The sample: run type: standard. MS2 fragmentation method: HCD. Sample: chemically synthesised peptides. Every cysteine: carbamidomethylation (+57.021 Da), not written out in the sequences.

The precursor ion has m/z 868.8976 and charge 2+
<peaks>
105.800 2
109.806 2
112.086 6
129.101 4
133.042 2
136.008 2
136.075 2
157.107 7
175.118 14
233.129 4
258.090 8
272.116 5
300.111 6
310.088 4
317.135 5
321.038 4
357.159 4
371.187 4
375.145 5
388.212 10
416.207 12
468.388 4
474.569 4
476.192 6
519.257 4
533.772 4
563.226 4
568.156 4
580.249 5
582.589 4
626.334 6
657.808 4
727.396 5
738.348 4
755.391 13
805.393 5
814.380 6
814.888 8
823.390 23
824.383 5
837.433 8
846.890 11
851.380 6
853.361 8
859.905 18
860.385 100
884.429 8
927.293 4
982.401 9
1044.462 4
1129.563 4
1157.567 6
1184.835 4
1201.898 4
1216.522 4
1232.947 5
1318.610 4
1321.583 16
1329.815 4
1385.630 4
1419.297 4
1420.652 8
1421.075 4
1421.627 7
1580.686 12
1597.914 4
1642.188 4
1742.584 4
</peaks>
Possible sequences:
#1 RCVPLEECLSTGCR - 99%
Bond coverage: 9 of 13
Peak annotations: 112.086 = Imm-R-NH3; 133.042 = Imm-C(cam); 157.107 = y_1-H2O; 175.118 = y_1; 300.111 = b_2-NH3; 317.135 = b_2; 357.159 = CVP internal; 375.145 = y_3-NH3; 388.212 = a_3; 416.207 = b_3; 476.192 = y_4-NH3; 563.226 = y_5-NH3; 580.249 = y_5; 626.334 = b_5; 738.348 = b_6-NH3; 755.391 = b_6; 853.361 = y_7; 859.905 = parent-H2O(2+); 860.385 = parent-NH3(2+); 884.429 = b_7; 982.401 = y_8; 1044.462 = b_8; 1321.583 = y_11; 1385.630 = b_12-NH3; 1420.652 = y_12; 1580.686 = y_13